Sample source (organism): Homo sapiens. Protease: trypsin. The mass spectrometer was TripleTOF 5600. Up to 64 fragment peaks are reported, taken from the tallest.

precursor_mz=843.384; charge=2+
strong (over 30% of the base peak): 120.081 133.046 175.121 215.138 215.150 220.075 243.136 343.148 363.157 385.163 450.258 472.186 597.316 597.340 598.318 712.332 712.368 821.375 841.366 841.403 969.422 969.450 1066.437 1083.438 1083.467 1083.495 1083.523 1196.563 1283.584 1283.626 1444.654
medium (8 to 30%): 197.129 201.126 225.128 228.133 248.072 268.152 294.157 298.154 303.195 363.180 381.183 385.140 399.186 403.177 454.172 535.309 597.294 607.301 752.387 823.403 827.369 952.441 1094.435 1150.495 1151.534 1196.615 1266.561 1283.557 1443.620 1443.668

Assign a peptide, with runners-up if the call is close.
ELC(cam)SLNQEDFFQR
Assignment confidence: confident

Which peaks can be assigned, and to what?
1083.495: y_8
969.450: y_7
1196.563: y_9
243.136: b_2
597.316: y_4
712.332: y_5
120.081: imm(F)
1283.584: y_10
175.121: y_1
215.138: a_2
472.186: b_4-H2O
225.128: b_2-H2O
1266.561: y_10-NH3
1443.620: y_11
827.369: b_7-H2O

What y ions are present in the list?
y1, y4, y5, y7, y8, y9, y10 and y11.